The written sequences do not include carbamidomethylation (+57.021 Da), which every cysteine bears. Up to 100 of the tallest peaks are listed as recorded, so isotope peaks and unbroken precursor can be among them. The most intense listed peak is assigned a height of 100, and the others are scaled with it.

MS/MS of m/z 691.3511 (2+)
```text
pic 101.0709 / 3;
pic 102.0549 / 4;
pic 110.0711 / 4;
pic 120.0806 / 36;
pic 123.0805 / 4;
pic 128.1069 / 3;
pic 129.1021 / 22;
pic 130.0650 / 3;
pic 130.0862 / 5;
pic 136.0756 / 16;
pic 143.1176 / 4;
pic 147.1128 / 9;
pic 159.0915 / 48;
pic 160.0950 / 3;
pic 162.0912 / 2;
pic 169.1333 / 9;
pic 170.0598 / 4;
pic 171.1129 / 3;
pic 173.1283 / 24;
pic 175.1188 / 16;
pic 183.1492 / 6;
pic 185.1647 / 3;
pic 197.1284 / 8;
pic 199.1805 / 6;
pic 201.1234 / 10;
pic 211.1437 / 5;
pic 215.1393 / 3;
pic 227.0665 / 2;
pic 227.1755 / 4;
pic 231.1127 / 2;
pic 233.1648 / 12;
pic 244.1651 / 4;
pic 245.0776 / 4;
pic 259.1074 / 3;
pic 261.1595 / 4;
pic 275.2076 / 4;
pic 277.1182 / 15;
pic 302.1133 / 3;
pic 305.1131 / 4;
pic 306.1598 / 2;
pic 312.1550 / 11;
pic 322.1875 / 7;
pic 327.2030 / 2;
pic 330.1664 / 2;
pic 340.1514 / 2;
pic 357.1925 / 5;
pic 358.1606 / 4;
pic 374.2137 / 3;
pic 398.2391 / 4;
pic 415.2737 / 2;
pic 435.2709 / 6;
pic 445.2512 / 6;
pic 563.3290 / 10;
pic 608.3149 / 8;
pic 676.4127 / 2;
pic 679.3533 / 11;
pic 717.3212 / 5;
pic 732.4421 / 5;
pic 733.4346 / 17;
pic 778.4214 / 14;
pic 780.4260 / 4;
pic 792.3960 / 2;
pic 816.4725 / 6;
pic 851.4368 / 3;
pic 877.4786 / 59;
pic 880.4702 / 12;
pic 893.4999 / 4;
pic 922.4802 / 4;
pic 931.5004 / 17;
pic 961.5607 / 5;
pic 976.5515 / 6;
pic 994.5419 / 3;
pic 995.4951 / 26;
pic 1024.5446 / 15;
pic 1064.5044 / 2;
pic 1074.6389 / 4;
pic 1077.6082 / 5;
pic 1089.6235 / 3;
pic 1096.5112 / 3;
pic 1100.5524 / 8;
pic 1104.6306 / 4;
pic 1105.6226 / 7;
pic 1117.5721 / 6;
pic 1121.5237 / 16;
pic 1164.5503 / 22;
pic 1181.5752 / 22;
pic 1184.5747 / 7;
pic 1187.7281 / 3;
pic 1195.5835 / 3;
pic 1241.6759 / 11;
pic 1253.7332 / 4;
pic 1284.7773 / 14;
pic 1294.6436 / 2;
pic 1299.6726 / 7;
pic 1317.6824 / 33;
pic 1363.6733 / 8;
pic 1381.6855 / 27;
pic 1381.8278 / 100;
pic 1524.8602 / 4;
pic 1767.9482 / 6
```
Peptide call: SLWDM(ox)GLQLFR
Estimated probability: 99%
Close rivals: nothing close
Elemental formula: C63H96N16O17S; Calculated monoisotopic mass: 1380.6860 Da; Explained intensity: 34%; Cleavages seen: 9 of 10
Fragment annotation:
101.07 → imm Q
120.08 → imm F
159.09 → imm W
160.10 → imm W M+1
173.13 → a2
175.12 → y1
201.12 → b2
322.19 → y2
435.27 → y3
563.33 → y4
676.41 → y5
733.43 → y6
816.47 → y7-CH4SO
880.47 → y7
931.50 → y8-CH4SO
995.50 → y8
1117.57 → y9-CH4SO
1164.55 → y9-NH3
1181.58 → y9
1381.69 → precursor

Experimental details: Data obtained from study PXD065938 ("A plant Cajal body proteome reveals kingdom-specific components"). The biological source of the sample is Nicotiana benthamiana. Conditions of this sample: material: leaf nuclear fractions and isolated Cajal bodies; extract: fluorescence-activated sorted nuclei and particles, crosslink reversed; method: label-free, Orbitrap Exploris 480, top20 HCD; pooled peak list. The sample was digested using trypsin. Processing: isotope clusters collapsed and converted to charge 1; other peaks left as measured.